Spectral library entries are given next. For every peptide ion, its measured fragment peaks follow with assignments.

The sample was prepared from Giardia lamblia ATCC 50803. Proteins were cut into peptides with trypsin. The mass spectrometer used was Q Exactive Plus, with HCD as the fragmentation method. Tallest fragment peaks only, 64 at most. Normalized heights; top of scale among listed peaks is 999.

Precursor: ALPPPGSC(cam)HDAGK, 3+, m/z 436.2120
{98.061, 199}, {102.055, 38}, {110.072, 104} = imm H, {126.055, 349}, {129.102, 209} = y1-H2O+, {130.086, 64} = y1-NH3+, {136.076, 40}, {147.113, 99} = y1+, {155.081, 32} = internal PG, {157.134, 978} = a2+,
{167.118, 102} = b2-H2O+, {175.119, 32}, {185.128, 291} = b2+, {186.122, 18} = y2-H2O+, {195.113, 147} = internal PP, {204.134, 120} = y2+, {209.140, 24}, {264.133, 19} = y5++, {274.187, 13}, {275.171, 259} = y3+,
{304.634, 29}, {308.171, 32}, {310.136, 43}, {336.177, 12}, {342.487, 361} = y10+++, {353.159, 14}, {367.156, 25}, {374.838, 472} = y11+++, {376.144, 60}, {390.197, 76} = y4+,
{411.662, 26}, {416.173, 28} = y8++, {424.671, 79}, {440.171, 43}, {449.181, 59}, {455.694, 75} = y9-H2O++, {464.701, 675} = y9++, {488.701, 49}, {497.707, 52}, {501.264, 22},
{504.222, 73} = y10-H2O++, {513.227, 999} = y10++, {514.722, 18}, {527.258, 42} = y5+, {536.787, 12}, {539.203, 13} = internal PGSC(cam)H, {552.746, 23} = y11-H2O++, {561.297, 28}, {561.753, 211} = y11++, {654.232, 79} = internal PGSC(cam)HD,
{687.284, 13} = y6+, {725.263, 30}, {751.283, 85}, {774.317, 32} = y7+, {782.287, 27}, {791.391, 25}, {800.295, 27}, {822.314, 29}, {831.343, 85} = y8+, {848.331, 23},
{879.338, 31}, {910.383, 21} = y9-H2O+, {928.393, 305} = y9+, {1025.443, 49} = y10+
Conf.: 99%

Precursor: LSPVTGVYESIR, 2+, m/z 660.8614
{101.071, 325}, {102.055, 489} = imm E, {104.053, 117}, {110.072, 357}, {120.081, 999}, {129.066, 110}, {129.102, 435}, {130.086, 150}, {133.043, 177}, {136.076, 619} = imm Y,
{143.118, 117}, {147.113, 312}, {169.134, 799}, {171.113, 113}, {173.128, 580} = a2+, {175.119, 373} = y1+, {183.113, 126} = b2-H2O+, {185.092, 134}, {185.165, 134}, {187.071, 232},
{187.108, 147}, {187.144, 243}, {197.129, 774}, {199.180, 151}, {201.123, 833} = b2+, {204.134, 248}, {215.139, 400}, {217.081, 131}, {219.149, 439}, {228.134, 121},
{229.118, 176}, {243.133, 141}, {246.127, 289}, {247.145, 321}, {249.123, 148}, {263.139, 266}, {274.124, 124}, {277.118, 216}, {280.165, 131} = b3-H2O+, {290.146, 152},
{296.196, 167}, {298.176, 209} = b3+, {360.105, 119}, {408.228, 121}, {495.257, 166}, {527.331, 193}, {530.332, 147}, {551.799, 176} = y10-H2O++, {560.804, 361} = y10++, {643.413, 112},
{655.285, 216}, {667.342, 253} = y5+, {712.411, 252}, {784.327, 284}, {799.442, 471} = b8-H2O+, {823.430, 410} = y7+, {829.444, 123}, {897.413, 184}, {924.478, 978} = y8+, {928.486, 175},
{1008.456, 167}, {1023.560, 160}, {1075.553, 288}, {1120.604, 169} = y10+
Conf.: 99%

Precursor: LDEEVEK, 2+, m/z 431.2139
{66.764, 22}, {66.768, 19}, {70.066, 86}, {72.081, 105} = imm V, {74.061, 20}, {84.045, 17} = imm E-H2O, {84.081, 43} = imm K-NH3, {86.097, 999} = imm L/I, {98.984, 20}, {102.055, 26} = imm E,
{110.072, 45}, {129.102, 84} = y1-H2O+, {130.086, 30} = y1-NH3+, {131.118, 16}, {136.076, 15}, {143.118, 11}, {147.076, 15}, {147.113, 66} = y1+, {157.133, 31}, {169.133, 11},
{175.119, 38}, {183.113, 61}, {185.092, 12}, {199.180, 21}, {201.123, 102} = a2+, {229.118, 94} = b2+, {240.133, 15}, {245.076, 20} = internal DE, {248.160, 11}, {258.145, 39} = y2-H2O+,
{259.092, 15} = internal EE, {276.155, 59} = y2+, {303.214, 13}, {340.148, 12} = b3-H2O+, {358.161, 20} = b3+, {374.118, 45} = internal DEE, {375.223, 47} = y3+, {381.192, 54}, {462.267, 11}, {473.189, 17} = internal DEEV,
{486.259, 15} = y4-H2O+, {504.267, 35} = y4+, {589.291, 18}, {615.297, 22} = y5-H2O+, {633.310, 83} = y5+, {636.285, 13}, {664.322, 22}, {748.335, 125} = y6+
Conf.: 99%

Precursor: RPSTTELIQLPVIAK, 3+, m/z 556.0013
{120.081, 474}, {129.102, 343} = y1-H2O+, {130.086, 137} = y1-NH3+, {136.076, 947}, {143.118, 92}, {147.113, 300} = y1+, {169.133, 151} = internal PV-CO, {172.116, 106}, {173.128, 166}, {175.119, 137},
{183.113, 78}, {185.165, 104}, {191.118, 89}, {197.129, 247} = internal PV, {199.180, 152} = internal LI-CO, {200.139, 214} = y2-H2O+, {201.124, 115} = y2-NH3+, {212.103, 76}, {215.139, 138} = internal EL-CO, {217.137, 315},
{218.151, 133} = y2+, {226.119, 119}, {227.175, 89} = internal LI, {242.150, 159} = internal IQ, {243.133, 86} = internal EL, {244.165, 168}, {249.160, 273}, {260.196, 77}, {264.180, 98} = y5++, {272.124, 129},
{310.212, 197} = internal LPV, {313.188, 93}, {331.234, 148} = y3+, {375.746, 94}, {378.219, 153}, {381.250, 119} = internal PVIA, {393.210, 109} = b7++, {449.757, 87} = b8++, {498.736, 89}, {527.355, 638} = y5+,
{571.309, 125}, {590.782, 108}, {594.816, 223}, {640.441, 326} = y6+, {648.392, 157}, {672.332, 978} = b6+, {672.439, 105}, {684.392, 210}, {697.326, 126}, {702.836, 91},
{711.850, 85}, {719.347, 78}, {750.491, 83}, {751.474, 293} = y7-NH3+, {755.428, 148}, {757.423, 179} = a7+, {768.500, 373} = y7+, {785.414, 999} = b7+, {796.404, 76}, {867.461, 92},
{870.505, 134} = a8+, {881.582, 102} = y8+, {898.501, 194} = b8+, {1026.557, 130} = b9+
Conf.: 99%

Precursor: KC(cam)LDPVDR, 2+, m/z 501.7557
{70.066, 999} = imm P, {72.082, 237} = imm V, {84.081, 891} = imm K-NH3, {86.097, 293} = imm L/I, {87.056, 68}, {88.040, 241} = imm D, {101.071, 62}, {101.108, 116} = a1+, {102.055, 61}, {110.072, 145},
{129.102, 780}, {130.087, 62}, {133.043, 74} = imm C(cam), {136.076, 50}, {141.102, 362}, {143.045, 75}, {147.113, 139}, {169.097, 277}, {175.119, 274} = y1+, {185.056, 309},
{185.165, 133}, {195.040, 148}, {201.123, 89}, {202.082, 104}, {212.067, 147}, {213.051, 165}, {227.102, 85}, {229.092, 53}, {229.117, 54}, {230.077, 362},
{240.134, 57}, {272.106, 73} = b2-NH3+, {289.132, 63} = b2+, {310.101, 83}, {324.154, 49}, {327.128, 61}, {341.195, 53}, {362.510, 59}, {368.516, 89}, {388.213, 71},
{464.719, 58}, {465.218, 93}, {486.268, 674} = y4+, {487.722, 56}, {488.221, 102}, {493.245, 77} = precursor-NH3++, {494.738, 89}, {503.743, 290}, {517.243, 92} = b4+, {538.248, 49},
{542.760, 62}, {543.264, 260}, {551.768, 334}, {552.269, 955}, {565.285, 50}, {601.293, 96} = y5+, {660.368, 173}, {680.313, 54}, {714.379, 166} = y6+, {745.421, 76},
{775.413, 85}, {779.379, 53}, {874.409, 290} = y7+, {1006.477, 110}
Conf.: 99%